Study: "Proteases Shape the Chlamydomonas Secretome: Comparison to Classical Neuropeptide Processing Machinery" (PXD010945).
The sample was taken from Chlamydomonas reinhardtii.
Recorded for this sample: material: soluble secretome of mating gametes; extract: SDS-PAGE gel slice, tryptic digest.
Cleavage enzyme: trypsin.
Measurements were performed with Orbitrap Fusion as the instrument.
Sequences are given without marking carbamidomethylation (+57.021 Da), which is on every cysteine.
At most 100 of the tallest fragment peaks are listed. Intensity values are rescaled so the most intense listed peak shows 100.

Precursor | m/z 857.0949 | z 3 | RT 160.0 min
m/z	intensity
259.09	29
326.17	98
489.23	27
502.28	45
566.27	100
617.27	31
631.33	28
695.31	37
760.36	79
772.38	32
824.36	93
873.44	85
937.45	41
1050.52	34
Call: EELSSALPLDYTVTLLEEPFM[Oxidation]R (confidence 0.90)
Mods: oxidation on M21 | Calculated mass: 2568.2669 Da | Share of listed intensity explained: 92% | Cleavages seen: 7 of 21 | Measured neutral mass: 2568.263 Da | Order not shown by the fragments: L3-A6, L7-T14, P19-R22
Annotated peaks:
mz,ion
566.27,y4
326.17,int. PLD
824.36,y6
873.44,y7-CH4SO
760.36,y6-CH4SO
502.28,y4-CH4SO
937.45,y7
695.31,y5
1050.52,y8
617.27,b6
259.09,b2
489.23,int. PLDY